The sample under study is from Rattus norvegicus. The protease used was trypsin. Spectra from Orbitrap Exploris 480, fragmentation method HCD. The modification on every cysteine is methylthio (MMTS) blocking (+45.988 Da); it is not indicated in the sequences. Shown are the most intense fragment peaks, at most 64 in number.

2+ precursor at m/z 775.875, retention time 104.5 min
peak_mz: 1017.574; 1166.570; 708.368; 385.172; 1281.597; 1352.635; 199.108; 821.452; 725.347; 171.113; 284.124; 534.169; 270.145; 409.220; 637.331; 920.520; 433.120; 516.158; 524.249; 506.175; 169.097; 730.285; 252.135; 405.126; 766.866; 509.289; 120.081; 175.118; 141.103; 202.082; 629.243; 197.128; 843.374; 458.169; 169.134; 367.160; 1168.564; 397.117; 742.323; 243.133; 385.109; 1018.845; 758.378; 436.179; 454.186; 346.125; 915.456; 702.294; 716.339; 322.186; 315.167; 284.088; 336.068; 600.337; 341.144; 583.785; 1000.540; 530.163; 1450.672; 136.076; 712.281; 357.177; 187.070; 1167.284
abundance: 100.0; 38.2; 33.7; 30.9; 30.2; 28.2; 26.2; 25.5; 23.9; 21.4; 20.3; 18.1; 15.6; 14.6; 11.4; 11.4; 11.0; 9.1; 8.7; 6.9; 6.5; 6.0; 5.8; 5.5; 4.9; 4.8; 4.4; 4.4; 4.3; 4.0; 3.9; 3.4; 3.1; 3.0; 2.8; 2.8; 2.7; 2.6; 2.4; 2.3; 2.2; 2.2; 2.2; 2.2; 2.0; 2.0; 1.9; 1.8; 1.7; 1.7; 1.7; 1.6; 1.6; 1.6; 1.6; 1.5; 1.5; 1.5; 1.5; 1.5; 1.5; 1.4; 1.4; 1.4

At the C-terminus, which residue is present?
Arginine, written R.

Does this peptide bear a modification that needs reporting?
Negative.

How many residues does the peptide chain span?
14 residues.

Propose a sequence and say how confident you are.
TPADCPVIAIDSFR, probability 99%

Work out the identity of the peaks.
175.118 y1 +R; 322.186 y2 +F; 409.220 y3 +S; 524.249 y4 +D; 637.331 y5 +I; 708.368 y6 +A; 821.452 y7 +I; 920.520 y8 +V; 1017.574 y9 +P; 509.289 y9++; 1166.570 y10 +C; 583.785 y10++; 1281.597 y11 +D; 1352.635 y12 +A; 725.347 y13++ +P; 199.108 b2 +TP; 270.145 b3 +A; 385.172 b4 +D; 534.169 b5 +C; 730.285 b7 +PV; 843.374 b8 +I; 1000.540 y9-NH3; 716.339 y13-H2O++; 252.135 b3-H2O; 367.160 b4-H2O; 516.158 b5-H2O; 712.281 b7-H2O; 171.113 a2; 357.177 a4; 506.175 a5; 702.294 a7; 766.866 precursor-H2O++; 141.103 PA-CO internal; 169.097 PA internal; 169.134 PV-CO internal; 187.070 AD internal; 197.128 PV internal; 284.124 PAD internal; 336.068 ADC internal; 346.125 CPV internal; 433.120 PADC internal; 629.243 PADCPV internal; 120.081 immonium F

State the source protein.
Endoplasmic reticulum resident protein 44 (Erp44, A6KJF6), residues 314 to 327.

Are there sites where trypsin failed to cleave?
None present.

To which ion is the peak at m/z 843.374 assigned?
Peak at m/z 843.374, assigned b8: the first 8 residues (TPADCPVI), charge 1+.

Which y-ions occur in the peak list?
y1, y2, y3, y4, y5, y6, y7, y8, y9, y10, y11, y12 and y13.